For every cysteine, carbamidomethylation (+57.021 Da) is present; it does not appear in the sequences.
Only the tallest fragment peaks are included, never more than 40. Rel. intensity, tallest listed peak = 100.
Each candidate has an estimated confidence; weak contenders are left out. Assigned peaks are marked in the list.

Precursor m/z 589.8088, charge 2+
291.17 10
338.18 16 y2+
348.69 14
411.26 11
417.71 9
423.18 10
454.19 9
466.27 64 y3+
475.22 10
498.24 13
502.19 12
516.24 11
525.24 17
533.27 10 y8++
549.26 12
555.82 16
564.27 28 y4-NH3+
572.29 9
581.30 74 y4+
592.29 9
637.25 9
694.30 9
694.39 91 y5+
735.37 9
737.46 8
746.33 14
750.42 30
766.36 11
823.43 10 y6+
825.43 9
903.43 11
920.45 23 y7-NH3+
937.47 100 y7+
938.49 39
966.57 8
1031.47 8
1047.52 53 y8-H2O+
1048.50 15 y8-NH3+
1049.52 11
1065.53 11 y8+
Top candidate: LQNELDKYR
ID confidence: confident
Modifications: none; Molecular formula: C51H83N15O17; Calculated monoisotopic mass: 1177.6091 Da; Precursor error: -5.2 ppm; Matched intensity: 59%; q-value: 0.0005

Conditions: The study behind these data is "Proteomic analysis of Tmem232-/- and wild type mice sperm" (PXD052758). The sample material stems from Mus musculus. Sample details: material: sperm from caudal epididymis; time: 8 weeks old; multiplexed genotypes: Tmem232 knockout and wild type. Digestion enzyme: trypsin. The data come from timsTOF Pro. Multiply charged fragments may be listed at their singly charged m/z, since the data were charge-deconvoluted.